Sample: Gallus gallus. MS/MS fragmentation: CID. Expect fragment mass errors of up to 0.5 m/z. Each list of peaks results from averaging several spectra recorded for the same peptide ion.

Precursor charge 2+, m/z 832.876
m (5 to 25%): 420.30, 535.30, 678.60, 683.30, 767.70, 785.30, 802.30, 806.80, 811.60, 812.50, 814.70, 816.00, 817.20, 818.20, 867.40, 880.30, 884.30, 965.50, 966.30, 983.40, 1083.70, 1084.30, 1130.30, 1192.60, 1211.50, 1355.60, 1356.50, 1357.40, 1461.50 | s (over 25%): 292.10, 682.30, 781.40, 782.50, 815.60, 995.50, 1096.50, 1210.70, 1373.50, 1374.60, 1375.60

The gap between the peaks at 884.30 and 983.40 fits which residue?
The peaks are 99.10 apart, matching valine (V) with residue mass 99.07.

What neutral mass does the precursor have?
Subtract 1.00728 from the m/z and multiply the result by 2: 1663.737 Da.

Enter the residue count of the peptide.
14 amino acid residues.

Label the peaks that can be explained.
292.10 b2
420.30 y4
535.30 y5
682.30 y6
683.30 y6 13C
781.40 y7
782.50 y7 13C
785.30 b6
867.40 b7-NH3
880.30 y8
884.30 b7
965.50 b8-H2O
983.40 b8
995.50 y9
1096.50 y10
1192.60 y11-H2O
1210.70 y11
1211.50 y11 13C
1355.60 y12-H2O
1356.50 y12-NH3
1357.40 y12-NH3 13C
1373.50 y12
1374.60 y12 13C
1461.50 b12

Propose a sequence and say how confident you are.
YQYNTDVVFDSEGK - 99%

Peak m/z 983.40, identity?
At m/z 983.40 the ion is b8, which denotes the first 8 residues (YQYNTDVV), charge 1+.